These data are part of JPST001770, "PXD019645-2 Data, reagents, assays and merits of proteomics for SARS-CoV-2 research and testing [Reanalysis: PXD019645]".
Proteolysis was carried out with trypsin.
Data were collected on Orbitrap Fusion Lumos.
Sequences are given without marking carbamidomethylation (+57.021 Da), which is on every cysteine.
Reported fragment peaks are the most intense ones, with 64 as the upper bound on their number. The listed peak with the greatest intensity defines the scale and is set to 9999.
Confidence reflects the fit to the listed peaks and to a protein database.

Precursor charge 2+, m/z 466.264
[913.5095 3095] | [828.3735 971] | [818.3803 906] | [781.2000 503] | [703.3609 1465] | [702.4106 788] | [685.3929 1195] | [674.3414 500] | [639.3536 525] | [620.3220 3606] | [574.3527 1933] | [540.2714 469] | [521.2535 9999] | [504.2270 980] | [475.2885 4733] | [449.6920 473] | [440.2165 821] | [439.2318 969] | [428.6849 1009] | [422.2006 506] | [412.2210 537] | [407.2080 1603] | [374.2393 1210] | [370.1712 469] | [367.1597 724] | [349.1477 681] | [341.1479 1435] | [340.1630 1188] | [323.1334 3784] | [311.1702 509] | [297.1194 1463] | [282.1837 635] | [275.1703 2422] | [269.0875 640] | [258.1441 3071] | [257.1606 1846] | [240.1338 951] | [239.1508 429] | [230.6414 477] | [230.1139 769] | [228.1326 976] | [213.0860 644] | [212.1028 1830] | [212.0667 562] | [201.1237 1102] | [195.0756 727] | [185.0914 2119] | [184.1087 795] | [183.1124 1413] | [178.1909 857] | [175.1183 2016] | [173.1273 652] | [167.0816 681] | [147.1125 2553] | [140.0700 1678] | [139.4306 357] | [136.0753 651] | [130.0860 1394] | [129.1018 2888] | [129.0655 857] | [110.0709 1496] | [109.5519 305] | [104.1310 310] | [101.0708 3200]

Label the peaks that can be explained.
147.1125 -> y1 +K, 275.1703 -> y2 +Q, 374.2393 -> y3 +V, 475.2885 -> y4 +T, 574.3527 -> y5 +V, 702.4106 -> y6 +Q, 230.1139 -> b2 +QT, 129.1018 -> y1-H2O, 130.0860 -> y1-NH3, 257.1606 -> y2-H2O, 258.1441 -> y2-NH3, 685.3929 -> y6-NH3, 212.1028 -> b2-H2O, 213.0860 -> b2-NH3, 340.1630 -> b3-H2O, 341.1479 -> b3-NH3, 439.2318 -> b4-H2O, 440.2165 -> b4-NH3, 540.2714 -> b5-H2O, 639.3536 -> b6-H2O, 101.0708 -> a1

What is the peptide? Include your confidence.
QTQVTVQK - secure

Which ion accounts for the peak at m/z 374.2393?
m/z 374.2393 is y3: the last 3 residues (VQK), charge 1+.